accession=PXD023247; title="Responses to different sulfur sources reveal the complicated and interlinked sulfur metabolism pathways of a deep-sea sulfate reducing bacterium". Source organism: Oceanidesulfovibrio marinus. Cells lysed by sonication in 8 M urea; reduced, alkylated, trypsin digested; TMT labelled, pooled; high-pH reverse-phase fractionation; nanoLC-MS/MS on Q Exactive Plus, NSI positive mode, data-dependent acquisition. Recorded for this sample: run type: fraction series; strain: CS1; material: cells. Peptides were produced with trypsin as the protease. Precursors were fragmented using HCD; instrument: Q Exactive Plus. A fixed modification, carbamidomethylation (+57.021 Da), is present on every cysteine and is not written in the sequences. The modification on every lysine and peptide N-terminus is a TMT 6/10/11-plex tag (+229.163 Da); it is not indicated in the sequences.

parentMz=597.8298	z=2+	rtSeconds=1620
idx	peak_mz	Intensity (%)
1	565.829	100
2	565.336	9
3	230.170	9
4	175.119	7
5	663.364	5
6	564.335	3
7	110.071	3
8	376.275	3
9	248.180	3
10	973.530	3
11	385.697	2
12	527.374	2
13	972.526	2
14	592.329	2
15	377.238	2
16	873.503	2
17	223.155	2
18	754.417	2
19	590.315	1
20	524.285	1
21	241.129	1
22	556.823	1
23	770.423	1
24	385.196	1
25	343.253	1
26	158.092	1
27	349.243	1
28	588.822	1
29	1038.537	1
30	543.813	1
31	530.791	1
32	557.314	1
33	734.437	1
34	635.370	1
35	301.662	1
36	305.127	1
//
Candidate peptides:
- FTNAPLM(ox)R: 0.90
Modifications: oxidation on M7 | Molecular formula: C50[13C]4H88N13[15N]O14S | Mass error: +1.7 ppm | Backbone bonds with an ion: 5 of 7 | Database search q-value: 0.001 | Protein match: Uncharacterized protein (DQK91_10590, A0A6P1ZGX4) | Protein positions: 74-81 | Organism: Oceanidesulfovibrio marinus | Order not shown by the fragments: T2-N3, P5-L6
Interpreted peaks:
158.092 y1-NH3
175.119 y1
230.170 tag ion
305.127 y2-NH3
349.243 a1
377.238 b1
564.335 a3
565.829 prec-CH4SO^2
588.822 prec-H2O^2
592.329 b3
635.370 a4
663.364 b4
754.417 y7-CH4SO
873.503 b6